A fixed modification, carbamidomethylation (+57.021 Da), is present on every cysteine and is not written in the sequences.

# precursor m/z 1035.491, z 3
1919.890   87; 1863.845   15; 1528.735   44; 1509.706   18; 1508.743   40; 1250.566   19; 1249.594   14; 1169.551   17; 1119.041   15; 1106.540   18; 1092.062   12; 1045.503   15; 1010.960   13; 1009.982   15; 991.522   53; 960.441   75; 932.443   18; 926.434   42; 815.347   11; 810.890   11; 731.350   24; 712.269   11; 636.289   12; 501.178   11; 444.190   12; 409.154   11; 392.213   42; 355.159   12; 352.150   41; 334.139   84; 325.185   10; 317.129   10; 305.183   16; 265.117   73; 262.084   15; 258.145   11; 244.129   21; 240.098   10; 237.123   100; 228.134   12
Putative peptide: TYSVGVCTFAVGPEQGGCKDGGVCLLSGTK, 0.90
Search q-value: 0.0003
From protein: Cation-independent mannose-6-phosphate receptor (IGF2R, P11717)
Observed mass: 3103.451 Da
Residues whose order the peaks leave open: T1-Y2, V4-V6, G12-Q15, G16-K19, G21-L26, G28-K30
Peak labels: y3 305.18 | y4 392.21 | y10 991.52 | y11 1106.54 | y15 1508.74 | y19 1919.89 | y19^2 960.44 | y20^2 1009.98 | y21^2 1045.50 | y22^2 1119.04 | y23^2 1169.55 | y24^2 1249.59 | b2 265.12 | b3 352.15 | b3-H2O 334.14 | a2 237.12 | AVG internal 228.13 | KD internal 244.13 | LSG internal 258.15 | CT internal 262.08 | GVC internal 317.13 | AVGP internal 325.19 | PEQ internal 355.16 | CTF internal 409.15

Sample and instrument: Sampled organism(s): Homo sapiens. Sample conditions: strain: HBLAK; material: cultured cells; genotype: empty vector control; health: benign urothelial; medium: CnT-Prime epithelial culture medium. Proteins were digested with trypsin. Measured on Q Exactive (HCD).